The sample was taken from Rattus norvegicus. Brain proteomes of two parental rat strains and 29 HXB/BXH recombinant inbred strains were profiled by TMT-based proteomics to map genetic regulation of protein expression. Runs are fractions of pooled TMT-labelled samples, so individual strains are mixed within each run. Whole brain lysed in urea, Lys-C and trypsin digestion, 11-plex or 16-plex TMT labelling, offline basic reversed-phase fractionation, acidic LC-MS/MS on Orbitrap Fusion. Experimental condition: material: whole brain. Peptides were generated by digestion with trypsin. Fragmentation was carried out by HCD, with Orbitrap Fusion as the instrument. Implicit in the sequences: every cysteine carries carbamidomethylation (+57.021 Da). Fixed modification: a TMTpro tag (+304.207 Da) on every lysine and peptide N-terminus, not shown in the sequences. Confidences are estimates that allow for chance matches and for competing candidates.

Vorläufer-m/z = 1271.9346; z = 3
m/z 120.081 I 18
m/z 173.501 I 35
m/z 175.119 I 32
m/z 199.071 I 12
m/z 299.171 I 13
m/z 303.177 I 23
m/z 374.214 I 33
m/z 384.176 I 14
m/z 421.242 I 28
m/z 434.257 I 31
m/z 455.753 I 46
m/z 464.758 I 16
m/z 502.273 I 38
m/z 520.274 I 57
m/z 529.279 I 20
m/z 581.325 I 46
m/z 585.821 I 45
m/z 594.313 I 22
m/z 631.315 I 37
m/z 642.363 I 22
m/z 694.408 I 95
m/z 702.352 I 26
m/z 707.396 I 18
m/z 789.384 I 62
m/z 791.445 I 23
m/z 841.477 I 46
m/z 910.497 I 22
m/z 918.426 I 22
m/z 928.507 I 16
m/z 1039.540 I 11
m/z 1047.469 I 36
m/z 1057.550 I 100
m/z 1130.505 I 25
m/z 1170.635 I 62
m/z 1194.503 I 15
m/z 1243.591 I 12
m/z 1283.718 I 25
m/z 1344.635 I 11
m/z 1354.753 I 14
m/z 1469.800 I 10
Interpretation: EFIFSELLANLYSCGDQNTLM(ox)EESAEQAQR, probability 0.99
PTMs: oxidation on M21; Formula: C157[13C]7H254N40[15N]2O58S2; Precursor mass error: -0.4 ppm; Intensity explained: 70%; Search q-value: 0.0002; Protein's organism: Rattus norvegicus; Stretches of unproven order: N10-L20
What each peak is: immonium F 120.081 | y1 175.119 | LAN internal 299.171 | y2 303.177 | y3 374.214 | b1 434.257 | y4 502.273 | b2 581.325 | y5 631.315 | b3 694.408 | y6 702.352 | y7 789.384 | b4 841.477 | b5-H2O 910.497 | y8 918.426 | b5 928.507 | b6-H2O 1039.540 | y9 1047.469 | b6 1057.550 | y10-CH4SO 1130.505 | b7 1170.635 | y10 1194.503 | y11-CH4SO 1243.591 | b8 1283.718 | y12-CH4SO 1344.635 | b9 1354.753